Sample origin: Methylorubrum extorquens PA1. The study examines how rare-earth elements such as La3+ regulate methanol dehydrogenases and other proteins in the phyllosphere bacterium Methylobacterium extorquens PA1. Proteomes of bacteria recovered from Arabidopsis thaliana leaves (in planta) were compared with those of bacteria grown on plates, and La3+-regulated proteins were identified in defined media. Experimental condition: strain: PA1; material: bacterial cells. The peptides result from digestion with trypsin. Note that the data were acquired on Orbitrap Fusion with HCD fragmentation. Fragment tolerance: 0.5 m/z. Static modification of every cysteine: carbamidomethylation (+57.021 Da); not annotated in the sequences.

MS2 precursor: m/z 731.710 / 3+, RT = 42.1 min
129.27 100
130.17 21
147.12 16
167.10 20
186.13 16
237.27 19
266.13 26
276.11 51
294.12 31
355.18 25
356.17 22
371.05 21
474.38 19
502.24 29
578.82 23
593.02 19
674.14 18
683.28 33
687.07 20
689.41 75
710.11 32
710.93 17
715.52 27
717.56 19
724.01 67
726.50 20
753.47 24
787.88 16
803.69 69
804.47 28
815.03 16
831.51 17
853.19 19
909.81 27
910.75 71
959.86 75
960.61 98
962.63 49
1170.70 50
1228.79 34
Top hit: FKVNVTAAETADDASRAEAVK
P(correct): 0.90
Molecular formula: C93H153N27O34
Matched intensity: 36%
Bond coverage: 7 of 20
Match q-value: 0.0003
Fragment assignments:
147.12 → y1
803.69 → y16²⁺
853.19 → y17²⁺
909.81 → y18²⁺
959.86 → y19²⁺
276.11 → b2
689.41 → b6
960.61 → b9
683.28 → b20³⁺
717.56 → y14²⁺ or b14²⁺
831.51 → y8 or b8